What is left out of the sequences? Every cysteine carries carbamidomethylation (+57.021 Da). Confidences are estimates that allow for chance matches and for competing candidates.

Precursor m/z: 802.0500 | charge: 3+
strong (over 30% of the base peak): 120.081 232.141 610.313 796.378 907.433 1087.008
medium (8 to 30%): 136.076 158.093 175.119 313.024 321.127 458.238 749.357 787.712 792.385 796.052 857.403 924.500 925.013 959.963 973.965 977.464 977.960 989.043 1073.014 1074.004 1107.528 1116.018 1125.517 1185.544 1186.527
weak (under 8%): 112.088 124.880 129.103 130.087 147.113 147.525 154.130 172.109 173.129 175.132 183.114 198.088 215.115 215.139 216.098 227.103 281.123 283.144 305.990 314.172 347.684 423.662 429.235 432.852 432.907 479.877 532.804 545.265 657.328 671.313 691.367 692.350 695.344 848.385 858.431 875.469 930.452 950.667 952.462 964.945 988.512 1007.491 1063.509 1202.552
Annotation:
m/z 175.12: y1+
m/z 232.14: y2+
m/z 458.24: y4+
m/z 545.27: y5+
m/z 692.35: y6+
m/z 1063.51: y10+
m/z 610.31: y11++
m/z 857.40: y15++
m/z 695.34: y18+++
m/z 321.13: b2+
m/z 691.37: b5+
m/z 907.43: b7+
m/z 1185.54: b9+
m/z 671.31: b10++
m/z 749.36: b12++
m/z 930.45: b15++
m/z 973.97: b16++
m/z 1087.01: b18++
m/z 158.09: y1-NH3+
m/z 215.12: y2-NH3+
m/z 977.46: y17-NH3++
m/z 1107.53: y19-NH3++
m/z 848.39: b14-NH3++
m/z 964.95: b16-H2O++
m/z 796.05: parent-H2O+++
m/z 796.38: parent-NH3+++
m/z 198.09: internal-NT-H2O
m/z 215.14: internal-LT
m/z 216.10: internal-NT
m/z 227.10: internal-PE
m/z 112.09: Imm-R-NH3
m/z 120.08: Imm-F
m/z 136.08: Imm-Y
m/z 977.96: y17-NH3++ isotope
Sequence: [+42.0106]-MFLTRSEYDRGVNTFSPEGR (99%)
Mods: acetylation on the N-terminus; Molecular formula: C104H158N30O34S; Intensity explained: 66%; Backbone bonds with an ion: 11 of 19; From protein: Proteasome subunit alpha type-5 (PSMA5, P28066); Protein's organism: Homo sapiens; Neutral mass: 2403.128 Da

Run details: Biological source: Homo sapiens. Peptides were produced with trypsin as the protease. The fragmentation method was HCD.